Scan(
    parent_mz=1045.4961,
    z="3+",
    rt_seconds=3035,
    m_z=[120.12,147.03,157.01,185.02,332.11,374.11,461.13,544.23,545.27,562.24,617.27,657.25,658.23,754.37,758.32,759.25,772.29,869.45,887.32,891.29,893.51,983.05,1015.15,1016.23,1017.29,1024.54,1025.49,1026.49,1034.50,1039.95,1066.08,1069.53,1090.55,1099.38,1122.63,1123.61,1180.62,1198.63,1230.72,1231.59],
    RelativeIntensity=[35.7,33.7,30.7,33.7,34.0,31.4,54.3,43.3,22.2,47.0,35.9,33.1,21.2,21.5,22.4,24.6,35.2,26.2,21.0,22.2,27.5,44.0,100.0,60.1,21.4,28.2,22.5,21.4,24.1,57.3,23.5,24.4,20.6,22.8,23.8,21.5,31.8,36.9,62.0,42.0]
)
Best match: SPFETITDNTPFTSVNHM[Oxidation]VLDSIYFSR
Match confidence: probable
Mods: oxidation on M18
Chemical formula: C140H208N34O46S
Calculated monoisotopic mass: 3133.4703 Da
Share of listed intensity explained: 52%
Bond coverage: 10 of 26
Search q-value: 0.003
Protein's organism: Homo sapiens
Order taken from the database: S1-P2, T7-D8, N9-T10, P11-M18, V19-L20, S22-R27
Marked peaks:
  120.12 imm. F
  157.01 a2 or y1-H2O
  185.02 b2
  332.11 b3
  461.13 b4
  544.23 b5-H2O
  562.24 b5
  657.25 b6-H2O
  754.37 y6-H2O
  758.32 b7-H2O
  759.25 b7-NH3
  772.29 y6
  869.45 y7-H2O
  887.32 y7
  891.29 b8
  1015.15 y17²⁺
  1099.38 y9
  1122.63 y19²⁺
  1230.72 y21²⁺

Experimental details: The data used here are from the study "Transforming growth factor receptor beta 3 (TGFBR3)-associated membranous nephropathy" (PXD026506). The sample derives from Homo sapiens. Proteins were subjected to digestion with trypsin. Spectra were acquired on Orbitrap Fusion Lumos. Fragment tolerance: 0.5 m/z.